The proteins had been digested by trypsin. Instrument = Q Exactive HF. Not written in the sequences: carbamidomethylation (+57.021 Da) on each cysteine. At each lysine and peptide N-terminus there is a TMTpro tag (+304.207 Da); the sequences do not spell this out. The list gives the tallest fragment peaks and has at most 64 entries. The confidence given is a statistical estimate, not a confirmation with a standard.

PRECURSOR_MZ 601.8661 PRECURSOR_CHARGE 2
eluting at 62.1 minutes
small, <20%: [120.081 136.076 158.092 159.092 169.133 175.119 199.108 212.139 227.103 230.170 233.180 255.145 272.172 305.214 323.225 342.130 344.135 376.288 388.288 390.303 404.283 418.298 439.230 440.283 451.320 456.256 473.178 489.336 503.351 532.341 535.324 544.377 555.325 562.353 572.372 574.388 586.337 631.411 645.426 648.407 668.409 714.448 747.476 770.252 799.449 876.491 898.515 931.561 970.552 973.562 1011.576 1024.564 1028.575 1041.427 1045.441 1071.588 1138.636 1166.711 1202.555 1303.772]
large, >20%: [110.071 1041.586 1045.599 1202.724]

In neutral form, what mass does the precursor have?
A neutral mass of 1201.718 Da follows from (m/z − 1.00728) × 2.

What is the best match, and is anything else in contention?
1. VMLVPSPR, probability 99%

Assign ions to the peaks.
158.092 → y1-NH3
175.119 → y1
255.145 → y2-NH3
272.172 → y2
305.214 → tag ion
376.288 → a1
404.283 → b1
439.230 → y4-NH3
456.256 → y4
535.324 → b2
555.325 → y5
648.407 → b3
668.409 → y6
747.476 → b4
799.449 → y7
931.561 → b6
1202.724 → p

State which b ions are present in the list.
b1, b2, b3, b4 and b6.

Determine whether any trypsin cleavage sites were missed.
No missed cleavages.